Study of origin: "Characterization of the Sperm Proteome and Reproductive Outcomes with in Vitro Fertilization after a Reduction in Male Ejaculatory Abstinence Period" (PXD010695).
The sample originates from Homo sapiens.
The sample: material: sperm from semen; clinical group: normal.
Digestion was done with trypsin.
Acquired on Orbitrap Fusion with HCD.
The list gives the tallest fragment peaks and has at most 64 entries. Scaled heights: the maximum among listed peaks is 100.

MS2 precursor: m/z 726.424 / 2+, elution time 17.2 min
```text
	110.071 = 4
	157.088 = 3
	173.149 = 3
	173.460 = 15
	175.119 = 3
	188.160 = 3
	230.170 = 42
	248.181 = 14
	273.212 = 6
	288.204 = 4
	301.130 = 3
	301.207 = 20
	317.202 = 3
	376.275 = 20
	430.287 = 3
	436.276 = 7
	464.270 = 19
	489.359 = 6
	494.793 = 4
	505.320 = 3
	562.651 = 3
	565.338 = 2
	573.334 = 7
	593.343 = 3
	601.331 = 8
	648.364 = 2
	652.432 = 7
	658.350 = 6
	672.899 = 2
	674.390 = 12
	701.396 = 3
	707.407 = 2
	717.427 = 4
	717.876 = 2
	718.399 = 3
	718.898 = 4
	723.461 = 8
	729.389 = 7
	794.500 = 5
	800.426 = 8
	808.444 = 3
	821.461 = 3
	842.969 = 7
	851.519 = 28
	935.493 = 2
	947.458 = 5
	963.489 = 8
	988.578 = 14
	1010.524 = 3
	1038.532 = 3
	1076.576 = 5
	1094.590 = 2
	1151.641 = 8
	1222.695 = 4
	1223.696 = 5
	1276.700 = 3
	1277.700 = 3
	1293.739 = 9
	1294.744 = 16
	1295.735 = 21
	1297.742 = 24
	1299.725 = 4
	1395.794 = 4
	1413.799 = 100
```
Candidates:
1. [TMT6plex]-AYHGAAYLK[TMT6plex], 99%
Mods: a TMT 6/10/11-plex tag on the N-terminus and a TMT 6/10/11-plex tag on K9; Elemental formula: C63[13C]8H108N14[15N]2O16; Share of listed intensity explained: 43%; Cleavages seen: 8 of 8; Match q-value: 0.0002; From protein: Kelch-like protein 10 (KLHL10, Q6JEL2); Position in protein: 330-338; Neutral mass: 1450.833 Da; Order not shown by the fragments: none
Explained peaks: 376.275 y(1), 489.359 y(2), 723.461 y(4), 794.500 y(5), 851.519 y(6), 988.578 y(7), 494.793 y(7)^2, 1151.641 y(8), 301.207 b(1), 464.270 b(2), 601.331 b(3), 658.350 b(4), 729.389 b(5), 800.426 b(6), 963.489 b(7), 1076.576 b(8), 273.212 a(1), 436.276 a(2), 573.334 a(3), 701.396 a(5), 935.493 a(7), 110.071 imm(H), 230.170 intact tag